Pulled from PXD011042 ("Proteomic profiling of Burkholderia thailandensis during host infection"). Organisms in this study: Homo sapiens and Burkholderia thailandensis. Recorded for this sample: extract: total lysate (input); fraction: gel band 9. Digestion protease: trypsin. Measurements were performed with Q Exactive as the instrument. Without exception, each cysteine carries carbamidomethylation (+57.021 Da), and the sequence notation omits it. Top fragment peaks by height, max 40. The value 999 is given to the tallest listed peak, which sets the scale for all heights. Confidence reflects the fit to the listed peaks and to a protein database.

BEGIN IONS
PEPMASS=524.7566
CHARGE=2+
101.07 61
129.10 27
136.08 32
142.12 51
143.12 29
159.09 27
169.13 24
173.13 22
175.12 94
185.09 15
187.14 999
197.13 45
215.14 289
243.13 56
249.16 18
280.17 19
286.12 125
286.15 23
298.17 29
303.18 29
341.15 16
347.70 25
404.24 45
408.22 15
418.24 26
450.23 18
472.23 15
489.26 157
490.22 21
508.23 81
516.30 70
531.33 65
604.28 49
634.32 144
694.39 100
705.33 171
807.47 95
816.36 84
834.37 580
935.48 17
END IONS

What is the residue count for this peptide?
8 residues.

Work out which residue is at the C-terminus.
Residue: arginine (R).

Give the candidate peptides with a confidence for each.
TIETDWQR
Confidence in the match: very strong
Could also be: nothing close

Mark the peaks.
imm(Q) 101.07
imm(W) 159.09
y1 175.12
a2 187.14
b2-H2O 197.13
b2 215.14
IE internal 243.13
y2-NH3 286.15
y2 303.18
y3-NH3 472.23
y3 489.26
y4 604.28
y5 705.33
y6-H2O 816.36
y6 834.37

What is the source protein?
CNP1-like family protein (C7S16_2206, A0AAW9D0C6, Burkholderia thailandensis), residues 132 to 139.